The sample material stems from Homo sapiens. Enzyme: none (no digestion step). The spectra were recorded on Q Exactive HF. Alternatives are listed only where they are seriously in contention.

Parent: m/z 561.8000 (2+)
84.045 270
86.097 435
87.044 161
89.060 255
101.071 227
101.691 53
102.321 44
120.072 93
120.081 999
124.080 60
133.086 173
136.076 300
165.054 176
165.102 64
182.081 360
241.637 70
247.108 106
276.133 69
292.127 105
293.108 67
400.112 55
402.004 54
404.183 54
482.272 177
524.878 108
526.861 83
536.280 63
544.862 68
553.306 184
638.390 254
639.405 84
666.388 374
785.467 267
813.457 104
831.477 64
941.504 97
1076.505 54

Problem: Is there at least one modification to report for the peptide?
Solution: Yes, it carries cyclisation to pyroglutamate on the N-terminus.

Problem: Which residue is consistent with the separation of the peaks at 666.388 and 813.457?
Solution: They sit 147.069 apart, and that matches phenylalanine (F) (residue mass 147.068).

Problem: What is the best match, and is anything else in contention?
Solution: (pyro)-QTLRALFQY
Estimated confidence: 99%

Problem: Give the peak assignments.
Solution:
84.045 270 a1
86.097 435 imm(L/I)
87.044 161 unassigned
89.060 255 unassigned
101.071 227 imm(Q)
101.691 53 unassigned
102.321 44 unassigned
120.072 93 unassigned
120.081 999 imm(F)
124.080 60 unassigned
133.086 173 unassigned
136.076 300 imm(Y)
165.054 176 unassigned
165.102 64 unassigned
182.081 360 y1
241.637 70 b4++
247.108 106 unassigned
276.133 69 int. FQ
292.127 105 y2-H2O
293.108 67 y2-NH3
400.112 55 unassigned
402.004 54 unassigned
404.183 54 unassigned
482.272 177 b4
524.878 108 unassigned
526.861 83 unassigned
536.280 63 b5-NH3
544.862 68 unassigned
553.306 184 b5
638.390 254 a6
639.405 84 unassigned
666.388 374 b6
785.467 267 a7
813.457 104 b7
831.477 64 unassigned
941.504 97 b8
1076.505 54 unassigned

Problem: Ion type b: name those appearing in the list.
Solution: b4, b5, b6, b7 and b8.

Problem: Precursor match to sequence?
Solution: A theoretical m/z of 561.8007 puts the error at -1.3 ppm.